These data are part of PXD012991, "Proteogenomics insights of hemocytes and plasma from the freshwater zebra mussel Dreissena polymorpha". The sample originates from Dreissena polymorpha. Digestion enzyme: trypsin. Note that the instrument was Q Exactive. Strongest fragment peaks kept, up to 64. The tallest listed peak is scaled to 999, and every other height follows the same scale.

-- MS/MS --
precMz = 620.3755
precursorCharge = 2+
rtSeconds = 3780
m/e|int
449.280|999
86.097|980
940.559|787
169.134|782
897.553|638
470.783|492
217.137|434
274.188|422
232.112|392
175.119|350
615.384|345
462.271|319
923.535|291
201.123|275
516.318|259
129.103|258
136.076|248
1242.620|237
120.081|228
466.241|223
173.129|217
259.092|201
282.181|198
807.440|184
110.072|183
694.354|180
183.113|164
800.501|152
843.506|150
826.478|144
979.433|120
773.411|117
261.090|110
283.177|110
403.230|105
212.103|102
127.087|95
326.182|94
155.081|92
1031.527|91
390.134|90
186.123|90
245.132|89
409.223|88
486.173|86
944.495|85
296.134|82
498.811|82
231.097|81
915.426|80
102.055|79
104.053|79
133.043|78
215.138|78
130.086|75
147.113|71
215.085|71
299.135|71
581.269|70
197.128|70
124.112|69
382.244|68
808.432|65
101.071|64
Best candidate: LSVPGK[+43.0058]VLEVR
Est. probability: 0.90
PTMs: carbamylation on K6
Calculated monoisotopic mass: 1238.7347 Da
Explained intensity: 49%
Bond coverage: 8 of 10
Protein: Uncharacterized protein (DPMN_194090, A0A9D3Y3I4)
Residues: 61-71
Observed mass: 1238.736 Da
Stretches of unproven order: L1-S2, G5-K6
Identified fragments:
y1	175.119
y2	274.188
y3	403.230
y4	516.318
y5	615.384
y7	843.506
y8	940.559
y8(2+)	470.783
b2	201.123
y7-NH3	826.478
y8-NH3	923.535
y8-NH3(2+)	462.271
b2-H2O	183.113
b3-H2O	282.181
a2	173.129
int PG-CO	127.087
int PG	155.081
int VP-CO	169.134
int VP	197.128
int PGK[+43.0058]	326.182
L/I immonium	86.097
E immonium	102.055